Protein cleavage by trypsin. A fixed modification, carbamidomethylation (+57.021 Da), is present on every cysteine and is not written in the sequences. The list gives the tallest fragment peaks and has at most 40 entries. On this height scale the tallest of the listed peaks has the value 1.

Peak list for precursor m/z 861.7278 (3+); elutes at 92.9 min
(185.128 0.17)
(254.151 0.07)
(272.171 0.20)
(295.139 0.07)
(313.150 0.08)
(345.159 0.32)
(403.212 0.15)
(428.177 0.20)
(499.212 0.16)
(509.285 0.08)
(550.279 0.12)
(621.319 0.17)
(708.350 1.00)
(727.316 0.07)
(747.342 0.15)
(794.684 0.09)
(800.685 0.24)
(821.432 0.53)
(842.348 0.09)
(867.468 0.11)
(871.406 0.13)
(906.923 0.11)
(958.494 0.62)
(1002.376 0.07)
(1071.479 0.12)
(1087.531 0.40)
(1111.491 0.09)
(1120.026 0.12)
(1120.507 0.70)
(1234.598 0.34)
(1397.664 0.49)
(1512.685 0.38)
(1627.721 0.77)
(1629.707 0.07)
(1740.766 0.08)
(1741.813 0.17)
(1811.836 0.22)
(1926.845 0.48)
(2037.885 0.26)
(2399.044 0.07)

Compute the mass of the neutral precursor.
2582.162 Da; that is (m/z − 1.00728) times 3.

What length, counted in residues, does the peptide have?
The peptide is 22 residues long.

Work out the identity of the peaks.
185.128 [b2], 272.171 [y2], 295.139 [int. PSQ-H2O], 313.150 [int. PSQ], 345.159 [b3], 403.212 [y3], 428.177 [int. PSQD], 499.212 [int. PSQDA], 550.279 [y4], 621.319 [y5], 708.350 [y6], 821.432 [y7], 958.494 [y8], 1071.479 [b10], 1087.531 [y9], 1111.491 [y19-NH3++], 1234.598 [y10], 1397.664 [y11], 1512.685 [y12], 1627.721 [y13], 1811.836 [y15], 1926.845 [y16], 2037.885 [y17-NH3], 2399.044 [y20]

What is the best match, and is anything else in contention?
- AICPSQDAIDDYFEHISAFMPR, probability 99%

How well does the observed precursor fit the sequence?
The m/z calculates to 861.7263, so the error is +1.8 ppm.

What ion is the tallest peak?
Ion: y6. m/z: 708.350. Corresponds to the last 6 residues (SAFMPR), charge 1+.

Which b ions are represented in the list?
b2, b3 and b10.